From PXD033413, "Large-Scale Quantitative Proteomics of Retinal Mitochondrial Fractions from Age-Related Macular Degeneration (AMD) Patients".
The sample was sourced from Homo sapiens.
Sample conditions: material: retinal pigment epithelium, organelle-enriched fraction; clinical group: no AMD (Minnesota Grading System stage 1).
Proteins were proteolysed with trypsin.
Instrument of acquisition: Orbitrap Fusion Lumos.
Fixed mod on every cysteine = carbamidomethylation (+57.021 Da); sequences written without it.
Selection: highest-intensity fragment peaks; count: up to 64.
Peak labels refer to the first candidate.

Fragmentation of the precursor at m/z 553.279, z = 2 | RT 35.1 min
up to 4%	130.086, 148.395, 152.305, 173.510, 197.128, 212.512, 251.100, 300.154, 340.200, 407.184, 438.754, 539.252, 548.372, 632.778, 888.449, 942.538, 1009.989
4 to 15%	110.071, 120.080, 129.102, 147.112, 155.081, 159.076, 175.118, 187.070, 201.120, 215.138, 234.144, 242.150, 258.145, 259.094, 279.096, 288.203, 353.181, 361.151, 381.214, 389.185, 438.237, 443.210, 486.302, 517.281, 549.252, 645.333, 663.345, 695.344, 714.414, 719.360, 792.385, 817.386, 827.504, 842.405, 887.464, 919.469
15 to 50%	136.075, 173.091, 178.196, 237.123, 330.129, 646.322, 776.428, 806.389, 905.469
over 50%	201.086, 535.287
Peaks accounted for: 120.080 is imm. F | 129.102 is y1-H2O | 130.086 is y1-NH3 | 147.112 is y1 | 155.081 is internal PG | 173.091 is a2 | 201.086 is b2 | 234.144 is y2 | 242.150 is internal LQ | 330.129 is b3 | 381.214 is y3 | 438.237 is y4 | 443.210 is b4 | 517.281 is y5-H2O | 535.287 is y5 | 645.333 is y6-H2O | 646.322 is y6-NH3 | 663.345 is y6 | 776.428 is y7 | 887.464 is y8-H2O | 888.449 is y8-NH3 | 905.469 is y8
What it could be:
- AEELQPGFSK [secure]
Modified residues: none | Matched intensity: 58% | Taxon: Homo sapiens | Neutral mass: 1104.543 Da | Order not shown by the fragments: A1-E2